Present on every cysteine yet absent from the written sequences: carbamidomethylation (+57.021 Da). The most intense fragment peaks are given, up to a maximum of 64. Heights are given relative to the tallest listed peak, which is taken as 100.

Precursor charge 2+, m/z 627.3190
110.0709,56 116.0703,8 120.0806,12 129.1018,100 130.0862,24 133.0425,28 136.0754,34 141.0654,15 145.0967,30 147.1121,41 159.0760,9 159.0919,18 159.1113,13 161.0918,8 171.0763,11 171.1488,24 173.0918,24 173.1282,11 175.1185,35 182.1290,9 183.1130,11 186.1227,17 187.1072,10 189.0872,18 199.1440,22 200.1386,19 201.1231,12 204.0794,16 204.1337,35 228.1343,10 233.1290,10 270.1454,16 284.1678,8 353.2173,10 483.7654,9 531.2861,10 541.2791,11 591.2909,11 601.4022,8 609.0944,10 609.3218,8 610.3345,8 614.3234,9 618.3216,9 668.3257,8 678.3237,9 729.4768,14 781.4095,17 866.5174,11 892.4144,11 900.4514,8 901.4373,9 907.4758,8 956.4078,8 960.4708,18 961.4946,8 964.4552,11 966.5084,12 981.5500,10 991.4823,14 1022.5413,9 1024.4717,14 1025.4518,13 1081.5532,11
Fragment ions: y1 +K 147.1121 | y2 +G 204.1337 | y6 668.3257 | y7 +L 781.4095 | y9++ +GK 483.7654 | y10 +D 1081.5532 | y10++ 541.2791 | b2 +TA 173.0918 | y1-H2O 129.1018 | y1-NH3 130.0862 | y2-H2O 186.1227 | y2-NH3 187.1072 | a2 145.0967 | prec-H2O++ 618.3216 | imm(Y) 136.0754
Interpretation: TADGKLDSYVGK [near certain, 99%]
Calculated monoisotopic mass: 1252.6299 Da; Matched intensity: 36%; Bond coverage: 6 of 11; Stretches of unproven order: T1-A2, G4-K5, D7-V10

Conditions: The sample: organism: human gut metagenome; material: feces (ex vivo cultured gut microbiota). Proteins were digested with trypsin. Which instrument and fragmentation? Orbitrap Exploris 480 and HCD.